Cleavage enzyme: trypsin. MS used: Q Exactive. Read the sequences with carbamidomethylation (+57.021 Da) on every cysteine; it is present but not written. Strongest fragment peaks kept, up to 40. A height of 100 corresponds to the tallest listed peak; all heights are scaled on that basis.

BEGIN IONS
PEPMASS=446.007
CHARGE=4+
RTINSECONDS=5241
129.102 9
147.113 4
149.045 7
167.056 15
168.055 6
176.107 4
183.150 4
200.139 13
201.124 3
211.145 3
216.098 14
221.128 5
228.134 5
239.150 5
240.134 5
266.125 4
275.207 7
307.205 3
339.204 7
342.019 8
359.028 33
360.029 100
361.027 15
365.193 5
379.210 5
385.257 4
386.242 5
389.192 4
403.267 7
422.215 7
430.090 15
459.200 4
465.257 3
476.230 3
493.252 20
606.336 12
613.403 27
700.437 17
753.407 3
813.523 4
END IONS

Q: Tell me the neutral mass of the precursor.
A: 1779.999 Da, from (m/z − 1.00728) × 4.

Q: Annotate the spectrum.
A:
m/z 147.113: y1 +K
m/z 275.207: y2 +K
m/z 403.267: y3 +Q
m/z 613.403: y5 +PI
m/z 307.205: y5^2
m/z 700.437: y6 +S
m/z 813.523: y7 +L
m/z 228.134: b2 +NI
m/z 365.193: b3 +H
m/z 422.215: b4 +G
m/z 493.252: b5 +A
m/z 606.336: b6 +I
m/z 753.407: b7 +F
m/z 129.102: y1-H2O
m/z 385.257: y3-H2O
m/z 386.242: y3-NH3
m/z 476.230: b5-NH3
m/z 200.139: a2
m/z 465.257: a5
m/z 266.125: internal-HGA
m/z 339.204: internal-PIQ
m/z 379.210: internal-IHGA

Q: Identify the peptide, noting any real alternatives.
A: NIHGAIFTNLSPIQKK
Confidence: near certain, 99%